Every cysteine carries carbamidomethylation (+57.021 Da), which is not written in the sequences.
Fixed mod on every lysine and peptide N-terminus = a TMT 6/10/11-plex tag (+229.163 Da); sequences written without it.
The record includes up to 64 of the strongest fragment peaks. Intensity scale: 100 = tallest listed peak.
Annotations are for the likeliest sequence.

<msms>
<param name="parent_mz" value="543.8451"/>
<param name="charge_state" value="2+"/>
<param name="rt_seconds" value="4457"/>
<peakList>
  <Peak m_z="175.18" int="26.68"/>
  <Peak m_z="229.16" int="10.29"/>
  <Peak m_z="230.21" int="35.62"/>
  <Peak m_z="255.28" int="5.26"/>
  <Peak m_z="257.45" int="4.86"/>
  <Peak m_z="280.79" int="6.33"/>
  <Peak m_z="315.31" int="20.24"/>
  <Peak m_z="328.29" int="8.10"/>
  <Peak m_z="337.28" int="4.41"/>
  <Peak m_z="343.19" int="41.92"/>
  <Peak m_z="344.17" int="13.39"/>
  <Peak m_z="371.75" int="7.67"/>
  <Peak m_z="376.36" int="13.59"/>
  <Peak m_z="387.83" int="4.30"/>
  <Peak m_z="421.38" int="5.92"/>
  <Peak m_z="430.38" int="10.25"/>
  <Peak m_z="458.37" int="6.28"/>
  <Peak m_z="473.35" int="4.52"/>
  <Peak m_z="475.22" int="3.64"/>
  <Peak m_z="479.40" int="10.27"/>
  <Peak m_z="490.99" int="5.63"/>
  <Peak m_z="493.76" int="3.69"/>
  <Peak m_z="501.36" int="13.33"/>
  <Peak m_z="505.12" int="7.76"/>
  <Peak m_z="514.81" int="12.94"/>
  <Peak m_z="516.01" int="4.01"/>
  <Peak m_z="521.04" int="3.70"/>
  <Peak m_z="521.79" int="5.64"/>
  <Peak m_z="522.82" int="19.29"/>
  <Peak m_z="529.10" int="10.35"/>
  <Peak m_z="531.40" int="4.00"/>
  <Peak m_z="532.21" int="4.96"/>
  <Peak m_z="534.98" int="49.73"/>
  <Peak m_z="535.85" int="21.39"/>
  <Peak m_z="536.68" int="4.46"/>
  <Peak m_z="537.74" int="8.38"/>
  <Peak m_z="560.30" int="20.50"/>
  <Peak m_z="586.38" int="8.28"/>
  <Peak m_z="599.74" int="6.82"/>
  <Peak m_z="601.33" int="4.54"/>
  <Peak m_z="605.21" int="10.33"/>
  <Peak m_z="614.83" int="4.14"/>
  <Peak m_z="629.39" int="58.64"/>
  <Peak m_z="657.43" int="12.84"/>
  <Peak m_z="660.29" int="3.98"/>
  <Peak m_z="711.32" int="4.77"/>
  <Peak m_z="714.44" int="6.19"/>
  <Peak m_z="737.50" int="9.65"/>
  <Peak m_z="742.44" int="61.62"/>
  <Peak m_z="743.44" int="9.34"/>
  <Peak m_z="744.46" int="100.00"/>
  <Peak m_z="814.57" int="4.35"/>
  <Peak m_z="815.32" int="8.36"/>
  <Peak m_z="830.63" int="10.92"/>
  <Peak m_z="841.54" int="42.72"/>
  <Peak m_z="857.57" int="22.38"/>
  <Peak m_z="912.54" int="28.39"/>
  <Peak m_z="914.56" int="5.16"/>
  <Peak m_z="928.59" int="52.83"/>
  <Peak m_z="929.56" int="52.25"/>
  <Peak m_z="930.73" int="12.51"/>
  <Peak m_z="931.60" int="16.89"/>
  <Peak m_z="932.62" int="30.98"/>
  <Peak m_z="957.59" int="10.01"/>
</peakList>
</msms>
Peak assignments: 175.18 (y1); 458.37 (y4); 586.38 (y5); 657.43 (y6); 744.46 (y7); 343.19 (b1); 430.38 (b2); 501.36 (b3); 629.39 (b4); 742.44 (b5); 841.54 (b6); 912.54 (b7); 229.16 (y2-NH3); 328.29 (y3-NH3); 315.31 (a1); 473.35 (a3); 714.44 (a5); 534.98 (prec-H2O^2+); 743.44 (b5 M+1)
Candidates:
1) LSAQIVAR - 99%
PTMs: only the fixed ones | Precursor mass error: -0.3 ppm | Share of listed intensity explained: 50%

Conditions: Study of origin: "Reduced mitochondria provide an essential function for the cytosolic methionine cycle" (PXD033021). The sample comes from Paratrimastix pyriformis. Sample details: material: cells; tmt channels: differential centrifugation subcellular fractions (LOPIT). Protein digestion was performed with trypsin. For these measurements the instrument was Orbitrap Fusion and fragmentation was done by CID. Low-resolution MS/MS; allow 0.5 m/z on fragment masses.